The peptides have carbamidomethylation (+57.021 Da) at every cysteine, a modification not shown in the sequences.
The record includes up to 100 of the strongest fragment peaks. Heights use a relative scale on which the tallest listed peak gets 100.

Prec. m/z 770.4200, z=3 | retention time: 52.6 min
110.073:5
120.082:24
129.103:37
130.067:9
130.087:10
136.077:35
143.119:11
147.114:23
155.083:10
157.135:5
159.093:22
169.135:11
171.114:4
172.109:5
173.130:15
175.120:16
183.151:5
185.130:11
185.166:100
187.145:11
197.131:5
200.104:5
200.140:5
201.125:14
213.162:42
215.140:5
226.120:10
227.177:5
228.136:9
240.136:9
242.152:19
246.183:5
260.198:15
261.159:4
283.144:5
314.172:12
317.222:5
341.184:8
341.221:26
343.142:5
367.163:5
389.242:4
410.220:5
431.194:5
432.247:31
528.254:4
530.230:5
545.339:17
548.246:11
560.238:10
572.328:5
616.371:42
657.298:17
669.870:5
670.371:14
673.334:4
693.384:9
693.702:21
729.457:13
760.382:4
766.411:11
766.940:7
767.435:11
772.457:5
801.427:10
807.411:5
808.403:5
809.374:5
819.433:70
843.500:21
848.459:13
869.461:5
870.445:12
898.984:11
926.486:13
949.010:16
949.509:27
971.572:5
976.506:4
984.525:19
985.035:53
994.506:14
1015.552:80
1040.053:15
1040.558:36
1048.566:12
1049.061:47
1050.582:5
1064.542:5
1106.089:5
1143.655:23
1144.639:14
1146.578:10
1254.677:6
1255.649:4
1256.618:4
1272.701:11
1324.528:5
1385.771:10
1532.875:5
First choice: VIQATTYFLQ(+0.98)KPVPGFEELK (prob. 99%)
Cleavages seen: 13 of 19; Source protein: Protein farnesyltransferase subunit beta (FNTB, P49356); Taxon: Homo sapiens; Precursor neutral mass: 2308.238 Da
Interpreted peaks:
a2	185.17
y9	1015.55
y7	819.43
y17 2+	985.04
y18 2+	1049.06
b2	213.16
y1-H2O	129.10
y18-NH3 2+	1040.56
Y immonium	136.08
y16 2+	949.51
b3	341.22
F immonium	120.08
y1	147.11
y10	1143.66
int(IQ)	242.15
y18-H2O 2+	1040.05
y2	260.20
y14 2+	848.46
y15 2+	898.98
y11	1272.70
int(PV-CO)	169.14
y12	1385.77
int(PG)	155.08
int(PGFEE)	560.24
y1-NH3	130.09
y7-H2O	801.43
y12 2+	693.38
y11-H2O	1254.68
y7 2+	410.22
y10 2+	572.33
int(QA)	200.10
int(PGFE)	431.19
int(PV)	197.13
int(QA-CO)	172.11
b7-NH3	760.38
y11-NH3	1255.65
y3	389.24
int(FL)	261.16
y17-NH3 2+	976.51

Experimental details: The sample material stems from Homo sapiens. Proteins were digested with trypsin. Peptides were fragmented with HCD.